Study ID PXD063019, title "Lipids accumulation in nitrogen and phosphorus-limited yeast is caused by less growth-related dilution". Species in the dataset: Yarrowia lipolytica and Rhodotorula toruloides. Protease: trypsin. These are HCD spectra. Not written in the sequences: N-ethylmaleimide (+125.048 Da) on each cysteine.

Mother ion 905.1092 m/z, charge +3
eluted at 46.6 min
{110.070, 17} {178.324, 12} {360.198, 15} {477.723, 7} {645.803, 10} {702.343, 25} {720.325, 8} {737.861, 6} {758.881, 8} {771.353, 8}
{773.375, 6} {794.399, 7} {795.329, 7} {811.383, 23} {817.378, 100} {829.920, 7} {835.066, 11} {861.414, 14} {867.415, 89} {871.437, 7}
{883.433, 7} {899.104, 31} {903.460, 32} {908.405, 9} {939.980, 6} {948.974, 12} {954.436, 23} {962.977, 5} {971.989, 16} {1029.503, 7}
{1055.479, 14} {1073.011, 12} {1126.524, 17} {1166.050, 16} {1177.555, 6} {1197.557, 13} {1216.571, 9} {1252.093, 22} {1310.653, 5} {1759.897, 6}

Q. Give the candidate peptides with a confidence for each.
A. IPATGESDHPVVAELAATHPSSADNAR
Assignment confidence: near certain, 99%

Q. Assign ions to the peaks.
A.
- y3+ +NAR, 360.198
- y7+, 720.325
- y8+ +P, 817.378
- y9+ +H, 954.436
- y9++, 477.723
- y10+ +T, 1055.479
- y11+ +A, 1126.524
- y12+ +A, 1197.557
- y13+ +L, 1310.653
- y18++, 903.460
- y19++ +H, 971.989
- y20++ +D, 1029.503
- y21++ +S, 1073.011
- y23++ +GE, 1166.050
- y24++ +T, 1216.571
- y24+++, 811.383
- y25++ +A, 1252.093
- y25+++, 835.066
- y26+++ +P, 867.415
- b8+, 771.353
- b9+ +H, 908.405
- b14++, 702.343
- b15++ +L, 758.881
- b16++ +A, 794.399
- b17++ +A, 829.920
- b18+ +T, 1759.897
- b19++ +H, 948.974
- b24++, 1177.555
- y19-H2O++, 962.977
- b18-H2O++, 871.437
- precursor-H2O+++, 899.104
- immonium H, 110.070